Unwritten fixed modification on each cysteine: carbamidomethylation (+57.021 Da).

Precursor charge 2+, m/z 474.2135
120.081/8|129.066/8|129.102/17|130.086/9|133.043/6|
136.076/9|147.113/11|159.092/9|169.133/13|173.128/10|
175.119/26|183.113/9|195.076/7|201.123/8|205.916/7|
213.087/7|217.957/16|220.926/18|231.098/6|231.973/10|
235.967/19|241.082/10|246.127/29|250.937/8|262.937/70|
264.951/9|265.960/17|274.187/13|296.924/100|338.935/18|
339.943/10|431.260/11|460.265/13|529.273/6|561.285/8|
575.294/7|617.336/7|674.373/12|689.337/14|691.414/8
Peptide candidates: {"EENDWVR": "almost certain, 99%"}
Calculated mass: 946.4145 Da
Share of listed intensity explained: 16%
Bond coverage: 5 of 6
Source protein: Protein canopy homolog 3 (CNPY3, Q9BT09)
Protein's organism: Homo sapiens
Precursor neutral mass: 946.412 Da
Order not shown by the fragments: none
What each peak is:
175.12: y1 +R
274.19: y2 +V
460.27: y3 +W
575.29: y4 +D
689.34: y5 +N
241.08: b2-H2O
231.10: a2
159.09: Imm-W

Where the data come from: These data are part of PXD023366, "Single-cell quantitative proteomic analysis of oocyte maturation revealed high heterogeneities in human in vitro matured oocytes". Sample from Homo sapiens. Single oocytes lysed in RapiGest, reduced with DTT, alkylated with iodoacetamide, digested with trypsin, desalted on StageTips; label-free LC-MS/MS on a Q Exactive HF. Experimental condition: material: oocyte (single cell); time: metaphase II; treatment: in vitro maturation. Proteins were digested with trypsin. Fragmentation: HCD; instrument: Q Exactive HF.